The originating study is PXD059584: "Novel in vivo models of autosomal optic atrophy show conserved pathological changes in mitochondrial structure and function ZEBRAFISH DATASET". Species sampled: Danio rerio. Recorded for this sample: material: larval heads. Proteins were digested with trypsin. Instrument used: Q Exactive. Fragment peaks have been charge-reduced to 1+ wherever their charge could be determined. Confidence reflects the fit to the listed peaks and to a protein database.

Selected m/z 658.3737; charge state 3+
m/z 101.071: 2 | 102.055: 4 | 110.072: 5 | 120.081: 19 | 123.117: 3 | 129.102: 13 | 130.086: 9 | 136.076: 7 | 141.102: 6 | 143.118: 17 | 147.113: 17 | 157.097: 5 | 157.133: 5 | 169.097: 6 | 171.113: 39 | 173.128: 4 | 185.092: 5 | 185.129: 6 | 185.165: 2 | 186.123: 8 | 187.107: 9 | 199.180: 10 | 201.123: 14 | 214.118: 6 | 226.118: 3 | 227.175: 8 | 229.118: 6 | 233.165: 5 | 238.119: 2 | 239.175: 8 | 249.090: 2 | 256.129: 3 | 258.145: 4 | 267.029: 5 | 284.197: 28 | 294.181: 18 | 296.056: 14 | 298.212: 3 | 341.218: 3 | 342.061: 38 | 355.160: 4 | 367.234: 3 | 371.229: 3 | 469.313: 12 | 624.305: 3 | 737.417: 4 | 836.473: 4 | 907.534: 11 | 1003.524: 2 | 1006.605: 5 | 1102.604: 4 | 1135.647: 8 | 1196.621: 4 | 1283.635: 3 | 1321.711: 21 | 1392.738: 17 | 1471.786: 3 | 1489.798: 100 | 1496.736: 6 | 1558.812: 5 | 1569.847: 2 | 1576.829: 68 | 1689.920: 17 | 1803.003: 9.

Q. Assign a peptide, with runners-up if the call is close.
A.
1. VALLSPAGEEVAVRSTVFK, 0.99

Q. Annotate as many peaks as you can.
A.
y1	147.113
y2	294.181
y8	907.534
y9	1006.605
y10	1135.647
y12	1321.711
y13	1392.738
y14	1489.798
y15	1576.829
y16	1689.920
y17	1803.003
b2	171.113
b3	284.197
y1-18	129.102
y1-17	130.086
y14-18	1471.786
y15-18	1558.812
a2	143.118
int(PA-28)	141.102
int(SP-28)	157.097
int(AL-28)	157.133
int(PA)	169.097
int(LS-28)	173.128
int(SP)	185.092
int(AL)	185.129
int(LL-28)	199.180
int(LS)	201.123
int(PAG)	226.118
int(LL)	227.175
int(EV)	229.118
int(SPA-18)	238.119
int(SPA)	256.129
int(ALL)	298.212
int(PAGE)	355.160
imm. E	102.055
imm. F	120.081

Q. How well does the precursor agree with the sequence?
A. Computed m/z 658.3737, giving 0.0 ppm error.

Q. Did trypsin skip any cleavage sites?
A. 1 skipped, after R14.

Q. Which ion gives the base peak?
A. m/z 1489.798 = y14; the last 14 residues (PAGEEVAVRSTVFK), charge 1+.

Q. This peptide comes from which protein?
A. Lamin-B1 isoform X1 (lmnb1, A0AC58GIK1), residues 530 to 548.